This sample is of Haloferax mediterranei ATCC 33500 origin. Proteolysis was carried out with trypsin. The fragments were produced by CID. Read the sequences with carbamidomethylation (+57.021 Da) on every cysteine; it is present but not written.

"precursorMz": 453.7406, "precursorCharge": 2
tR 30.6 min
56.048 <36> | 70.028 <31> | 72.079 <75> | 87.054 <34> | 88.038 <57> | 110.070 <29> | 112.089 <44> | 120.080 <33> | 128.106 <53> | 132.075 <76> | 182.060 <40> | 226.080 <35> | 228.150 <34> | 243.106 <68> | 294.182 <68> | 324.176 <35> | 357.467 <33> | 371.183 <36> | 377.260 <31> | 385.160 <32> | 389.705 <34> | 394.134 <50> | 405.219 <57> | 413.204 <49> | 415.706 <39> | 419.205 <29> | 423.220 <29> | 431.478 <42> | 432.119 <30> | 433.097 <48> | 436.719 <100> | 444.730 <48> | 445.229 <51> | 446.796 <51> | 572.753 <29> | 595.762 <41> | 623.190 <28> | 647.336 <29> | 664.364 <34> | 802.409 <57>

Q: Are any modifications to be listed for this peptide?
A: No.

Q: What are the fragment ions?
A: [(294.182, "y2 +FK"), (423.220, "y3 +E"), (664.364, "y5 +QL"), (243.106, "b2 +NQ"), (405.219, "y3-H2O"), (647.336, "y5-NH3"), (324.176, "y5-NH3 2+"), (226.080, "b2-NH3"), (87.054, "a1"), (444.730, "p-H2O 2+"), (445.229, "p-NH3 2+"), (120.080, "Imm-F")]

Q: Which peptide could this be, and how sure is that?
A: NQQLEFK
P(correct): 85%
Other contenders: something else (15%)

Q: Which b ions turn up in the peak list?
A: b2.

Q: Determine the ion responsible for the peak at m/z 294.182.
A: That's y2 at m/z 294.182, in other words the last 2 residues (FK), charge 1+.